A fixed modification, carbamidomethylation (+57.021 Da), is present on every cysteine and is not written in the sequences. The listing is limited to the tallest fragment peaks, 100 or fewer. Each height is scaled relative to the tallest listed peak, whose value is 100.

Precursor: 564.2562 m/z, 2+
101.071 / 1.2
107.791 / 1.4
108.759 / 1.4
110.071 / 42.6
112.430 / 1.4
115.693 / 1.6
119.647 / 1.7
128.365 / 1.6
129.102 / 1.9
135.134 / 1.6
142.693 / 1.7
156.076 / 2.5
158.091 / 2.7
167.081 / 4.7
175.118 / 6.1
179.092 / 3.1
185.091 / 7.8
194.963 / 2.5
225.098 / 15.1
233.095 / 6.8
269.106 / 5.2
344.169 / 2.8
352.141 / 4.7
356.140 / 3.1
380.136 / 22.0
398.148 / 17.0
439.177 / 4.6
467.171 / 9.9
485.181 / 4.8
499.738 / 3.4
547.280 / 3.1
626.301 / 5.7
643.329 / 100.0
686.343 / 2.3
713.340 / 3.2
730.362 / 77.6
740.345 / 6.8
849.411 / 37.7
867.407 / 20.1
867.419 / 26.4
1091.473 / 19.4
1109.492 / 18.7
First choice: EMHSPGQWR (high)
Mods: none
Theoretical neutral mass: 1126.4978 Da
Precursor mass error: +0.0 ppm
Explained intensity: 80%
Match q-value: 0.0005
Precursor neutral mass: 1126.498 Da
Residues whose order the peaks leave open: P5-W8
Peak labels: 101.071 = imm. Q, 110.071 = imm. H, 158.091 = y(1)-NH3, 167.081 = internal SP-H2O, 175.118 = y(1), 185.091 = internal SP, 225.098 = internal HS, 233.095 = a(2), 269.106 = internal MH, 344.169 = y(2)-NH3, 356.140 = internal MHS, 380.136 = b(3)-H2O, 398.148 = b(3), 467.171 = b(4)-H2O, 485.181 = b(4), 499.738 = y(8)²⁺, 626.301 = y(5)-NH3, 643.329 = y(5), 713.340 = y(6)-NH3, 730.362 = y(6), 849.411 = y(7)-H2O, 867.419 = y(7)

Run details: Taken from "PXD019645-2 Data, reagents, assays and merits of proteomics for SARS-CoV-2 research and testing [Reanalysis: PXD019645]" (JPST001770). The study provides deep-scale proteomes of cell lines used in SARS-CoV-2 research (Calu-3, Caco-2, ACE2-transfected A549 and Vero E6) and follows proteome changes in Vero E6 cells on viral infection. It also builds spectral libraries for DIA and PRM assays of SARS-CoV-2 proteins. Enzyme used for proteolysis: trypsin. The spectra were recorded on Orbitrap Fusion Lumos.